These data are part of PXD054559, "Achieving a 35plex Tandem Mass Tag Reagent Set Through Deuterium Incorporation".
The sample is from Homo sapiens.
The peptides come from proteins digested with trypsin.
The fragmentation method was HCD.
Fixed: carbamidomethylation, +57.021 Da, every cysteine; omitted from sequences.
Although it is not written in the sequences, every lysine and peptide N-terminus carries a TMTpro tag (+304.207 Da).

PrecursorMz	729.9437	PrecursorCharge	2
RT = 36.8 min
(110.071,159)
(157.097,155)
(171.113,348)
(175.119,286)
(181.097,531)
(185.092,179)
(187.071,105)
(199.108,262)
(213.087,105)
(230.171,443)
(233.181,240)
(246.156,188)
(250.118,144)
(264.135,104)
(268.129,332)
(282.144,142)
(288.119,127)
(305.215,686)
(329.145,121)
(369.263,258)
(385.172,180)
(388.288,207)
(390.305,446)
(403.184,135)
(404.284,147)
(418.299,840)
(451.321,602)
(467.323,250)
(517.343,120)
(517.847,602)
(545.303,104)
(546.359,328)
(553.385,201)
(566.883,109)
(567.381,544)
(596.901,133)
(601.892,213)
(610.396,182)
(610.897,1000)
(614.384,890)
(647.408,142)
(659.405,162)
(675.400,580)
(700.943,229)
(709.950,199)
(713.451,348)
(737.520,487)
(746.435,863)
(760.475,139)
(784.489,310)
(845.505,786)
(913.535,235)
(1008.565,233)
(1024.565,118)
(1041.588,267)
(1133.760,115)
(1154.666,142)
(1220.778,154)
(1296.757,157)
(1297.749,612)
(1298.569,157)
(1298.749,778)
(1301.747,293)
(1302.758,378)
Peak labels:
305.22 cleaved tag
329.15 QEA internal
390.31 a1
418.30 b1
451.32 y1
546.36 b2
614.38 y2
647.41 a3
675.40 b3
713.45 y3
746.44 b4
784.49 y4
845.51 b5
913.54 y5
1008.57 b6
1024.57 y6-NH3
1041.59 y6
Leading candidate: IQEAVYK - almost certain
Modified residues: only the fixed ones
Elemental formula: C55[13C]14H113N11[15N]4O18
Theoretical neutral mass: 1457.8739 Da
Matched intensity: 39%
Cleavages seen: 6 of 6
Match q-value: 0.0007
Organism: Homo sapiens